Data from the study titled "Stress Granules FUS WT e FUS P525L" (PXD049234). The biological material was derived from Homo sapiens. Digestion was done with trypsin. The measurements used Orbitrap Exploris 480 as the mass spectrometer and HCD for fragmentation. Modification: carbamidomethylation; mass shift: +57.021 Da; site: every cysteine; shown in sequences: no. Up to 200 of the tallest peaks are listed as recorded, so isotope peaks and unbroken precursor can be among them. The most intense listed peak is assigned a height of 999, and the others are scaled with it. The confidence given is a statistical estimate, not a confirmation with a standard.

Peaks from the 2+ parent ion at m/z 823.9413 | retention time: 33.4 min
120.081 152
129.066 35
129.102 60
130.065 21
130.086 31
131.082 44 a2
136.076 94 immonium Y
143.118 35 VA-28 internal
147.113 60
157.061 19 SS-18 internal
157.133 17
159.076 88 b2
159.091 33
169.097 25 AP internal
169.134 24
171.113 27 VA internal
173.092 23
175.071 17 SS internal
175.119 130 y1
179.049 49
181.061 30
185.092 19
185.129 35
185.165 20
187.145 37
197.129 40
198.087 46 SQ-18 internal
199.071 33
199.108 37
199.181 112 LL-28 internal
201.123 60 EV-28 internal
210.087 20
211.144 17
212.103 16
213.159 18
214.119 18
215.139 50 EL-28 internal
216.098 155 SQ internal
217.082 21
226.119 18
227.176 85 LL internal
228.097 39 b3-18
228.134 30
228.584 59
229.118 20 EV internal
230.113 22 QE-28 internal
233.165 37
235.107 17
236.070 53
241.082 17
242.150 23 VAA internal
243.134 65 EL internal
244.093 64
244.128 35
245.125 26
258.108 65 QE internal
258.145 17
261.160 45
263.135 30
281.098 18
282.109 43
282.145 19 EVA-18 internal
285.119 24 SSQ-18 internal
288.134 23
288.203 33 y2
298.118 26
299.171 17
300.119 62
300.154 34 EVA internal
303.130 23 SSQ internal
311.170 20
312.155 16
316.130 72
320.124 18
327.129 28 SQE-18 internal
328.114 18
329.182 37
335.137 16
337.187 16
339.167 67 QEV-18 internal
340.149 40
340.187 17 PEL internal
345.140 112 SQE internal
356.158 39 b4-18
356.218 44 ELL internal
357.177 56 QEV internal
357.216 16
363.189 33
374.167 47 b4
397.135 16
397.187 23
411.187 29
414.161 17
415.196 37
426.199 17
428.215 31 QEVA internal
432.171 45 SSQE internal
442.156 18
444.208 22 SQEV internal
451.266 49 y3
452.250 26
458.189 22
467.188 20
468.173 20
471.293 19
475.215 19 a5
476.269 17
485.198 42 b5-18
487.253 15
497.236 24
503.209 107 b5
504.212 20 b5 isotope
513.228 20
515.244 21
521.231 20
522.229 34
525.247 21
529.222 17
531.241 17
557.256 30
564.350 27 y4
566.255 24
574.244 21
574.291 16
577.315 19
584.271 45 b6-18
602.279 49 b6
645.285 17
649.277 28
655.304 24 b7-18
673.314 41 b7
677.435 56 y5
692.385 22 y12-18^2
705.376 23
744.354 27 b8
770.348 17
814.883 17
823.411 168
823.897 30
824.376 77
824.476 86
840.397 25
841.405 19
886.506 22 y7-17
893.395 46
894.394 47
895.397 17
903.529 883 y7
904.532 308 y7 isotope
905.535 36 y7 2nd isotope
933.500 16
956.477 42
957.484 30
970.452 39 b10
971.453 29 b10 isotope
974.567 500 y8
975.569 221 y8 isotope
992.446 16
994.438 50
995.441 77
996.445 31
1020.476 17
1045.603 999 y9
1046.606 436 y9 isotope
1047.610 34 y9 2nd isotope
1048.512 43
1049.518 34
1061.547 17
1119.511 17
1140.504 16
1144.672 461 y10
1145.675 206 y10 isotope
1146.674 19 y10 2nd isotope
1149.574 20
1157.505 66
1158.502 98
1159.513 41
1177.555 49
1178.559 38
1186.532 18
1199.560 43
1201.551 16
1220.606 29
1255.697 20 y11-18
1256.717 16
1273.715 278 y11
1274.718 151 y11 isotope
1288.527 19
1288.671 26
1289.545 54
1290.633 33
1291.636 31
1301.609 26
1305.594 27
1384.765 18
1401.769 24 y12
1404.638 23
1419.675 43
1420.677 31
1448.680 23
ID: ASSQEVAAPELLYLR (almost certain, 99%)
Modifications: none; Error: +0.3 ppm; Explained intensity: 63%; Backbone bonds with an ion: 12 of 14; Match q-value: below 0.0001; From protein: Centrosomal protein of 89 kDa (CEP89, Q96ST8); Taxon: Homo sapiens; Measured neutral mass: 1645.868 Da; Residues whose order the peaks leave open: A1-S2, P9-E10